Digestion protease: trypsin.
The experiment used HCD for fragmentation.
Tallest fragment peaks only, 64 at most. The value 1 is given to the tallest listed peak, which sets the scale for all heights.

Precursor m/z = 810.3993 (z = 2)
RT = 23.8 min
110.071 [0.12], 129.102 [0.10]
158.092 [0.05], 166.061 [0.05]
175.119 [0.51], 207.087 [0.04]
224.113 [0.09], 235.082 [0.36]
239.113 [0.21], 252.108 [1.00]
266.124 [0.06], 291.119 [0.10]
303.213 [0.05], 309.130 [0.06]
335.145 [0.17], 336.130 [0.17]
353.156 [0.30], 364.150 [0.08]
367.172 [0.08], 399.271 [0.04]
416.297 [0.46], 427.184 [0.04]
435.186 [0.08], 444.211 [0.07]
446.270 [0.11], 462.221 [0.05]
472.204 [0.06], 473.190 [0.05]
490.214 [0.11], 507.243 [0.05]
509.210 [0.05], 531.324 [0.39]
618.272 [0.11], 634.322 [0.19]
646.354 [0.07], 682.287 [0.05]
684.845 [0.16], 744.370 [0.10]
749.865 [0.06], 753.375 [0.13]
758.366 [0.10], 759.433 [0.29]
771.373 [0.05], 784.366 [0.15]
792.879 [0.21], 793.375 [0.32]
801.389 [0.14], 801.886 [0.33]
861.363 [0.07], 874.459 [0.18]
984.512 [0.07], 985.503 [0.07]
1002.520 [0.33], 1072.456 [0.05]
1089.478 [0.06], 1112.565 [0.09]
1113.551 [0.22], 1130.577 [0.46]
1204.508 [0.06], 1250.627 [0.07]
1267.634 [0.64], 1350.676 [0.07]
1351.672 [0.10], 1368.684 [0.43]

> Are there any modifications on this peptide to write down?
No modification to report.

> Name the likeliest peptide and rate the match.
1. NHTHQQDIDDLKR (99%)

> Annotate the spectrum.
110.071 (H immonium), 158.092 (y1-NH3), 175.119 (y1), 224.113 (a2), 235.082 (b2-NH3), 239.113 (int. HT), 252.108 (b2), 266.124 (int. HQ), 303.213 (y2), 335.145 (b3-H2O), 336.130 (b3-NH3), 353.156 (b3), 367.172 (int. THQ), 399.271 (y3-NH3), 416.297 (y3), 462.221 (a4), 472.204 (b4-H2O), 473.190 (b4-NH3), 490.214 (b4), 509.210 (int. HQQD), 531.324 (y4), 618.272 (b5), 634.322 (y10++), 646.354 (y5), 684.845 (y11++), 744.370 (y12-H2O++), 753.375 (y12++), 759.433 (y6), 801.389 (precursor-H2O++), 801.886 (precursor-NH3++), 861.363 (b7), 874.459 (y7), 984.512 (y8-H2O), 1002.520 (y8), 1089.478 (b9), 1112.565 (y9-H2O), 1113.551 (y9-NH3), 1130.577 (y9), 1267.634 (y10), 1350.676 (y11-H2O), 1351.672 (y11-H2O isotope), 1368.684 (y11)

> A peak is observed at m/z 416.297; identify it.
The peak at m/z 416.297 belongs to y3, i.e. the last 3 residues (LKR), charge 1+.

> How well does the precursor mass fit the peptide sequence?
theoretical_mz=810.3979; error=+1.8 ppm.

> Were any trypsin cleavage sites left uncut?
The missed-cleavage count is 1, with no cut after K12.

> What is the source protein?
Protein max (MAX, P61244), residues 78 to 90.